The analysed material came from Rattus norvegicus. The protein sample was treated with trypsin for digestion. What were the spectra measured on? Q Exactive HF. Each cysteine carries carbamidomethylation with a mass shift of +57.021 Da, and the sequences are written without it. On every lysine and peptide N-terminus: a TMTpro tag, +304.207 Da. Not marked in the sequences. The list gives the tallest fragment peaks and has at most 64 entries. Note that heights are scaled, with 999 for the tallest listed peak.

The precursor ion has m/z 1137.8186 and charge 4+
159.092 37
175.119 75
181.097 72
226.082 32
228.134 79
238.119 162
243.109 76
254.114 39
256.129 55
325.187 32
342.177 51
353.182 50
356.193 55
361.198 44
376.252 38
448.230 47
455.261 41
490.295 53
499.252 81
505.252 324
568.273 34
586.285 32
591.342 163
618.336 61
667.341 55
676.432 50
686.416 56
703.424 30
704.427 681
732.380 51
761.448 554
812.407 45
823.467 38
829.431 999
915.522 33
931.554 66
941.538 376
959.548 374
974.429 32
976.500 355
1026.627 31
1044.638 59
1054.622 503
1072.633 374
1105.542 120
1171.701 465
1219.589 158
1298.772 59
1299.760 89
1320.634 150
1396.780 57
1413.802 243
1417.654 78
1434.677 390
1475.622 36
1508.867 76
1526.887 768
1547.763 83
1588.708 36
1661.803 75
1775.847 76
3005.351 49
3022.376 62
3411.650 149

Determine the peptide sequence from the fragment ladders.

Precursor record: m/z 1137.8186 | charge 4+ | neutral mass 4547.245 Da.

y ions, from the C-terminus, starting at water plus a proton (19.018):
y1 175.119: +156.101 = R
y2 361.198: +186.079 = W
y3 448.230: +87.032 = S
y4 505.252: +57.022 = G
y5 618.336: +113.084 = L/I
y6 732.380: +114.044 = N
y7 829.431: +97.051 = P
y8 976.500: +147.069 = F
y9 1105.542: +129.042 = E
y10 1219.589: +114.047 = N
y11 1320.634: +101.045 = T
y12 1434.677: +114.043 = N
y13 1547.763: +113.086 = L/I
y14 1661.803: +114.040 = N
y15 1775.847: +114.044 = N
y? 3022.376: +1246.529 = a gap, not read here
How far from the last y ion to MH+? 1525.88 = a gap, not read here

Stepping through the b ions from the N-terminus, beginning from a proton (1.007):
b1 376.252: +375.245 = A with the terminal +304.21
b2 490.295: +114.043 = N
b3 591.342: +101.047 = T
b4 704.427: +113.085 = L/I
b5 761.448: +57.021 = G
b7 959.548: +198.100 = a gap that may be P + T (this step gives no order)
b8 1072.633: +113.085 = L/I
b9 1171.701: +99.068 = V
b10 1299.760: +128.059 = Q
b11 1413.802: +114.042 = N
b12 1526.887: +113.085 = L/I

Partial sequence: ANTLG<198.100>LVQNL<1246.529>NNLNTNEFPNLGSWR. Mass does not tell L from I, so L stands for either.

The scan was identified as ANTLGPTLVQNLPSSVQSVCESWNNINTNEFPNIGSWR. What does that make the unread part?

The gap of 198.100 is PT, calculated 198.100.
The gap of 1246.529 is PSSVQSVC(cam)ESW, calculated 1246.529.
The whole peptide comes to 4547.246 Da, against 4547.245 measured.

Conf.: 0.99
Assignments: {"175.119": "y1 +R", "361.198": "y2 +W", "448.230": "y3 +S", "505.252": "y4 +G", "618.336": "y5 +I", "732.380": "y6 +N", "829.431": "y7 +P", "976.500": "y8 +F", "1105.542": "y9 +E", "1219.589": "y10 +N", "1320.634": "y11 +T", "1434.677": "y12 +N", "1547.763": "y13 +I", "1661.803": "y14 +N", "1775.847": "y15 +N", "3022.376": "y26", "376.252": "b1 +A", "490.295": "b2 +N", "591.342": "b3 +T", "704.427": "b4 +L", "761.448": "b5 +G", "959.548": "b7 +PT", "1072.633": "b8 +L", "1171.701": "b9 +V", "1299.760": "b10 +Q", "1413.802": "b11 +N", "1526.887": "b12 +L", "812.407": "y7-NH3", "1417.654": "y12-NH3", "3005.351": "y26-NH3", "686.416": "b4-H2O", "941.538": "b7-H2O", "1054.622": "b8-H2O", "1396.780": "b11-NH3", "1508.867": "b12-H2O", "676.432": "a4", "931.554": "a7", "1044.638": "a8", "228.134": "internal-VQ", "238.119": "internal-GPT-H2O", "243.109": "internal-QN", "256.129": "internal-GPT", "325.187": "internal-NLP", "342.177": "internal-VQN", "356.193": "internal-QNL", "455.261": "internal-LVQN", "499.252": "internal-PSSVQ", "586.285": "internal-PSSVQS", "159.092": "immonium W"}